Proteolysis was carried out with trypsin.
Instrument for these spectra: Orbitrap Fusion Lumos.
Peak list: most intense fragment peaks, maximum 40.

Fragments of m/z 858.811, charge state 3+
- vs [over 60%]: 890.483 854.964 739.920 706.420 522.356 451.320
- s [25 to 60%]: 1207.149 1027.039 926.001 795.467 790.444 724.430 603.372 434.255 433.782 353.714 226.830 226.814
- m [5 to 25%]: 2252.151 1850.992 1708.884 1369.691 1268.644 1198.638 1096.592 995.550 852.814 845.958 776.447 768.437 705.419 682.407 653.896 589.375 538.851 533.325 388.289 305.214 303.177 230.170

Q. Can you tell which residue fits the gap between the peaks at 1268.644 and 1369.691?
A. The peaks are 101.047 apart, matching threonine (T) with residue mass 101.048.

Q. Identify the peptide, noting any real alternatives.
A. [TMTpro]-EK[TMTpro]PLETGDTEAAW[Oxidation]AK[TMTpro]
ID confidence: 90%

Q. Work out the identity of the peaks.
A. 305.214: whole tag, 433.782: b2 2+, 434.255: b1, 451.320: y1, 522.356: y2, 538.851: b4 2+, 603.372: b5 2+, 653.896: b6 2+, 682.407: b7 2+, 706.420: y3-H2O, 724.430: y3, 739.920: b8 2+, 790.444: b9 2+, 795.467: y4, 845.958: b10-H2O 2+, 852.814: precursor-H2O 3+, 854.964: b10 2+, 890.483: b11 2+, 926.001: b12 2+, 995.550: y6, 1027.039: b13 2+, 1096.592: y7, 1268.644: y9, 1369.691: y10, 1850.992: b12

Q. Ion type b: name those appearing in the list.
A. b1, b2, b4, b5, b6, b7, b8, b9, b10, b11, b12 and b13.

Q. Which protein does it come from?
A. Peptidoglycan-associated lipoprotein (pal, Q6MQ51), residues 144 to 158.

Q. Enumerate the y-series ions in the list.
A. y1, y2, y3, y4, y6, y7, y9 and y10.